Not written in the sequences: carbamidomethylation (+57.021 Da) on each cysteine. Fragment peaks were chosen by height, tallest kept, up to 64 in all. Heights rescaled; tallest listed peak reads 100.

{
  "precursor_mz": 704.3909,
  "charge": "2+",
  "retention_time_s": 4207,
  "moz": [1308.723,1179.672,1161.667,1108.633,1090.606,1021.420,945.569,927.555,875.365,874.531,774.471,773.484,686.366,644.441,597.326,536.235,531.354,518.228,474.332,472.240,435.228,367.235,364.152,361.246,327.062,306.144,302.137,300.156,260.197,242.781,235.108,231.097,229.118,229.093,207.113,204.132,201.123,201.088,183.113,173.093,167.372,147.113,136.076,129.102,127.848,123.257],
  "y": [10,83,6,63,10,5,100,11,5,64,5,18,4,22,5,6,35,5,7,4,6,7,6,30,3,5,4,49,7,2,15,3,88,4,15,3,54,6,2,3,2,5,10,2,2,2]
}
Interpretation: VEAYATEIGITLK [99%]
PTMs: none
Calculated mass: 1406.7657 Da
Share of listed intensity explained: 91%
Cleavages seen: 12 of 12
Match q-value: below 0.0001
Neutral mass: 1406.767 Da
Order taken from the database: none
Peak labels: y1-H2O 129.102; Imm-Y 136.076; y1 147.113; internal AT 173.093; internal EA 201.088; a2 201.123; internal AY-CO 207.113; b2 229.118; internal TE 231.097; internal AY 235.108; y2 260.197; b3 300.156; internal ATE 302.137; internal AYA 306.144; y3 361.246; internal EAY 364.152; y4 474.332; y5 531.354; y6 644.441; y7 773.484; y8 874.531; y9-H2O 927.555; y9 945.569; y10-H2O 1090.606; y10 1108.633; y11-H2O 1161.667; y11 1179.672; y12 1308.723

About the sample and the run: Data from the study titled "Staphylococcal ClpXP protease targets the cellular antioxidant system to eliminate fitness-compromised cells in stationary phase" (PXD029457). Organism of origin: Staphylococcus aureus. Proteins were proteolysed with trypsin. The peptides were measured on Orbitrap Fusion Lumos.